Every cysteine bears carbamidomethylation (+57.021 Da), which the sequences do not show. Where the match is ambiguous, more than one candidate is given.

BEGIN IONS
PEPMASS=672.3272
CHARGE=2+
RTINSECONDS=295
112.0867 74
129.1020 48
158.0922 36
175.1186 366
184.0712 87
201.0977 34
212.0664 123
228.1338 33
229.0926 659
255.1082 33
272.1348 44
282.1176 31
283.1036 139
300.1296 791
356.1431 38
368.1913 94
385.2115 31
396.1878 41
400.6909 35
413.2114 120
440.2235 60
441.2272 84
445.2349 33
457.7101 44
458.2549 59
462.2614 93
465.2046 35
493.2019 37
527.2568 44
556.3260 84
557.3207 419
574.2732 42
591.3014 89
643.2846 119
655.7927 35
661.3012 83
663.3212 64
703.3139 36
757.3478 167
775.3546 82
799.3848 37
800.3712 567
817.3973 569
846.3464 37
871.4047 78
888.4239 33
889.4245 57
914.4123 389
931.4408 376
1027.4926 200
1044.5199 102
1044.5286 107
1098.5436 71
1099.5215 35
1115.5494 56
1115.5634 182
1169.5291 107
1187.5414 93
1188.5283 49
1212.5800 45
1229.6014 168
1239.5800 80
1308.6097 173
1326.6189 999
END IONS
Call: NNALNPEEMRR
Conf.: 99%
Chemical formula: C53H90N20O19S; Monoisotopic mass: 1342.6412 Da; Precursor mass error: -1.0 ppm; Intensity explained: 65%; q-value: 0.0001; Observed mass: 1342.640 Da
Assignments:
112.0867 → imm(R-NH3)
158.0922 → y_1-NH3
175.1186 → y_1
201.0977 → a_2
212.0664 → b_2-NH3
228.1338 → int. LN
229.0926 → b_2
272.1348 → a_3
282.1176 → b_3-H2O
283.1036 → b_3-NH3
300.1296 → b_3
356.1431 → int. PEE
396.1878 → b_4-NH3
400.6909 → y_6-NH3++
413.2114 → b_4
445.2349 → y_3-NH3
457.7101 → y_7-NH3++
462.2614 → y_3
527.2568 → b_5
574.2732 → y_4-NH3
591.3014 → y_4
643.2846 → int. PEEMR
663.3212 → prec-H2O++
703.3139 → y_5-NH3
799.3848 → y_6-H2O
800.3712 → y_6-NH3
817.3973 → y_6
914.4123 → y_7-NH3
931.4408 → y_7
1027.4926 → y_8-NH3
1044.5286 → y_8
1098.5436 → y_9-NH3
1115.5634 → y_9
1169.5291 → b_10
1212.5800 → y_10-NH3
1229.6014 → y_10

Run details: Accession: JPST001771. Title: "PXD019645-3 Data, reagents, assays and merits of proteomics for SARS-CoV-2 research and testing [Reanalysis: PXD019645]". Sample details: material: cells. Proteolysis: trypsin. Spectrometer: Orbitrap Fusion Lumos.